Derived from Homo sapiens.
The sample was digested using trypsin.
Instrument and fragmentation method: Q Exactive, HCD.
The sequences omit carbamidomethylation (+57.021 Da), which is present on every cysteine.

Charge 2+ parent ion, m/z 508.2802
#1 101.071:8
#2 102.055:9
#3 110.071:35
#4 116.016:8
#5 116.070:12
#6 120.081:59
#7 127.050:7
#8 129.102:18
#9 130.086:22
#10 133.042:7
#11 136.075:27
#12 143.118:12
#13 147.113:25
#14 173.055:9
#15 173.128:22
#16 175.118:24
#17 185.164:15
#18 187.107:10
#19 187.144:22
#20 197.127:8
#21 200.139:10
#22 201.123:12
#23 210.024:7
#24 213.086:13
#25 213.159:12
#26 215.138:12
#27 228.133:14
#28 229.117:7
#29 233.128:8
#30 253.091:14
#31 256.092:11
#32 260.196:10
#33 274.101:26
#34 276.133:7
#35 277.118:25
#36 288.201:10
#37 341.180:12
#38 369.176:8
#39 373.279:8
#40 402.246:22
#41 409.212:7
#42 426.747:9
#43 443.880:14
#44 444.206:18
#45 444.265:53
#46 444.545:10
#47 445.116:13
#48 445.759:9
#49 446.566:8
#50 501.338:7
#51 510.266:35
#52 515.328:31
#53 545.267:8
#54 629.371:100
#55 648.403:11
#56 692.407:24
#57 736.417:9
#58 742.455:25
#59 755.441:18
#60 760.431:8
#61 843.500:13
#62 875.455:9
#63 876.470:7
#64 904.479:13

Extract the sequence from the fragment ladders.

With a charge of 2+, the precursor at m/z 508.2802 amounts to 1014.546 Da as a neutral molecule.

From a start of water plus a proton (19.018), the y ions read from the C-terminal end:
y1 175.118: +156.100 = R
y2 288.201: +113.083 = L/I
y3 402.246: +114.045 = N
y4 515.328: +113.082 = L/I
y5 629.371: +114.043 = N
y6 742.455: +113.084 = L/I
y7 843.500: +101.045 = T
From the last y ion up to MH+: 172.05 = a gap that may be D + G (this step gives no order)

b ladder from the N-terminus, baseline proton = 1.007:
b2 173.055: +172.048 = a gap that may be D + G (this step gives no order)
b3 274.101: +101.046 = T

Together the steps give <gap 172.048>TLNLNLR, with each open stretch written as its mass. L is written for L/I.

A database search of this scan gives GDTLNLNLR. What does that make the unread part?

172.048: GD, 172.048 by calculation
Whole peptide: calculated 1014.546 Da, measured 1014.546.

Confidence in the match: 99%
Peak labels:
173.06: b2+
175.12: y1+
256.09: b3-H2O+
274.10: b3+
288.20: y2+
369.18: b4-H2O+
402.25: y3+
444.21: int(DTLN)
515.33: y4+
629.37: y5+
742.46: y6+
843.50: y7+